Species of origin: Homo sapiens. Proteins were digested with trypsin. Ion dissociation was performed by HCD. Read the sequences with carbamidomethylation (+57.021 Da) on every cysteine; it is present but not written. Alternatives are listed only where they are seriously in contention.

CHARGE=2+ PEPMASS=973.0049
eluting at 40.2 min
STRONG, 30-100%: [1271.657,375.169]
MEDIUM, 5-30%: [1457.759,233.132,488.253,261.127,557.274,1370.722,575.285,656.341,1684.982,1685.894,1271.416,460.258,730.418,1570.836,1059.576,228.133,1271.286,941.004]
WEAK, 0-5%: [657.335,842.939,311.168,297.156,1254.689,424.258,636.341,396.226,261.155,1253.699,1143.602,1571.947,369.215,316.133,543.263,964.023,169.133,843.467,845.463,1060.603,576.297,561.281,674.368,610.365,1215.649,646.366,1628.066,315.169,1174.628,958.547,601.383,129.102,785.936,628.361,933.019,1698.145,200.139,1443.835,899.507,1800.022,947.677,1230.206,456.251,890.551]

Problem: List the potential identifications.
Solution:
- M(+15.99)INLSVPDTIDERAINK 99%

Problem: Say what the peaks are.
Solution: 1271.66 -> y11; 375.17 -> b3; 1457.76 -> y13; 233.13 -> a2; 488.25 -> b4; 261.13 -> b2; 557.27 -> b5-H2O; 1370.72 -> y12; 575.29 -> b5; 656.34 -> b6-H2O; 460.26 -> a4; 730.42 -> y6; 1570.84 -> y14; 1059.58 -> y9; 228.13 -> int IN; 941.00 -> precursor-CH4SO²⁺; 657.34 -> b6-NH3; 842.94 -> b15²⁺; 297.16 -> int NLS-H2O; 424.26 -> b4-CH4SO; 636.34 -> y11²⁺; 261.16 -> y2; 845.46 -> y7; 315.17 -> int NLS; 1174.63 -> y10; 958.55 -> y8; 601.38 -> y5; 129.10 -> y1-H2O; 785.94 -> y14²⁺; 200.14 -> int IN-CO

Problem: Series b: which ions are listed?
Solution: b2, b3, b4, b5 and b15.